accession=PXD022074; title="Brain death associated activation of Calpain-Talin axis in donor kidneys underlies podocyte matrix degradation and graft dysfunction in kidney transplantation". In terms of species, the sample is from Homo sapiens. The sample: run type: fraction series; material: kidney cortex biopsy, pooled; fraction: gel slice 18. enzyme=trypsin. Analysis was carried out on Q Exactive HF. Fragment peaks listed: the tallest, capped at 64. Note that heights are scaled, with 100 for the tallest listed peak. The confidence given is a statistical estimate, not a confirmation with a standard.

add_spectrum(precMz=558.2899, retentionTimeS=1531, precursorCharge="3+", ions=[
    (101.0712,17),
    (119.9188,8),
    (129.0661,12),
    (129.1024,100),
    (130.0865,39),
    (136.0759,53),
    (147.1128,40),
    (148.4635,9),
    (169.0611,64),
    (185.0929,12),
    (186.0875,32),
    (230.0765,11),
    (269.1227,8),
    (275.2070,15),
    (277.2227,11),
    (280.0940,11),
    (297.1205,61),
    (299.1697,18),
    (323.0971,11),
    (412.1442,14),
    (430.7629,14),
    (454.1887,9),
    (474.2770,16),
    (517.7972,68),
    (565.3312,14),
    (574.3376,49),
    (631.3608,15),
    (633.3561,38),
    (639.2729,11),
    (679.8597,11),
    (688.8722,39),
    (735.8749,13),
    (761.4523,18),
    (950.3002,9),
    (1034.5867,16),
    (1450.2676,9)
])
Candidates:
- (-17.03)-QGQDNLSSVKETQKK (0.99)
Mods: cyclisation to pyroglutamate on the N-terminus; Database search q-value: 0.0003; Protein match: Endoplasmic reticulum resident protein 29 (ERP29, P30040); Protein's organism: Homo sapiens; Observed mass: 1671.848 Da; Order taken from the database: Q1-G2, E11-Q13
Labelled peaks:
- y1 +K, 147.1128
- y2 +K, 275.2070
- y5 +ETQ, 633.3561
- y6 +K, 761.4523
- y7^2+ +V, 430.7629
- y8^2+ +S, 474.2770
- y9 +S, 1034.5867
- y9^2+, 517.7972
- y10^2+ +L, 574.3376
- y11^2+ +N, 631.3608
- y12^2+ +D, 688.8722
- b2 +(-17.03)-QG, 169.0611
- b3 +Q, 297.1205
- b4 +D, 412.1442
- b6 +NL, 639.2729
- y1-H2O, 129.1024
- y1-NH3, 130.0865
- y10-H2O^2+, 565.3312
- y12-H2O^2+, 679.8597
- b3-NH3, 280.0940
- a3, 269.1227
- int. GQ, 186.0875
- int. DN, 230.0765
- Imm-Q, 101.0712